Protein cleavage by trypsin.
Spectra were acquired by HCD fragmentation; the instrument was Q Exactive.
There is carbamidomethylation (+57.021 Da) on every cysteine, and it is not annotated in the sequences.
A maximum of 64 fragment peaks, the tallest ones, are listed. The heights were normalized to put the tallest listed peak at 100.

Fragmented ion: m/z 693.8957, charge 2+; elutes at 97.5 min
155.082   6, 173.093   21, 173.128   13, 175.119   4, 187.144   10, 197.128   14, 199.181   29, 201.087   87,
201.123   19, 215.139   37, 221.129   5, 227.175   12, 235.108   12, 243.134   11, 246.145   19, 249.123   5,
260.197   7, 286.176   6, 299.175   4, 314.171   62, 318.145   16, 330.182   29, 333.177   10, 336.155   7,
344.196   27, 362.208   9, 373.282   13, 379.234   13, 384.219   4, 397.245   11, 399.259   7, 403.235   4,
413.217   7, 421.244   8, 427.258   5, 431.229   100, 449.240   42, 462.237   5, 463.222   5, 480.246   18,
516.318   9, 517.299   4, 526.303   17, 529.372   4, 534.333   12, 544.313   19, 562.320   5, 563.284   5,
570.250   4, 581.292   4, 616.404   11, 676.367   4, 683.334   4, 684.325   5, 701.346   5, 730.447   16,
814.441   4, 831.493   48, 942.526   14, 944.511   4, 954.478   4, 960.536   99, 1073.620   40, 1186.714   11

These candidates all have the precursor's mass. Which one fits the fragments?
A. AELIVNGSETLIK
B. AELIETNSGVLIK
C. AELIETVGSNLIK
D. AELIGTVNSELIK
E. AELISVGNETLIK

Choose B, AELIETNSGVLIK. Matches (b and y ions) = 9 for A, 12 for B, 10 for C, 8 for D and 8 for E.

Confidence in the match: high
Labelled peaks: 173.093 = a2, 199.181 = int. LI-CO, 201.087 = b2, 215.139 = int. EL-CO, 227.175 = int. LI, 243.134 = int. EL, 260.197 = y2, 286.176 = a3, 314.171 = b3, 373.282 = y3, 399.259 = a4, 427.258 = b4, 529.372 = y5, 616.404 = y6, 730.447 = y7, 831.493 = y8, 942.526 = y9-H2O, 960.536 = y9, 1073.620 = y10, 1186.714 = y11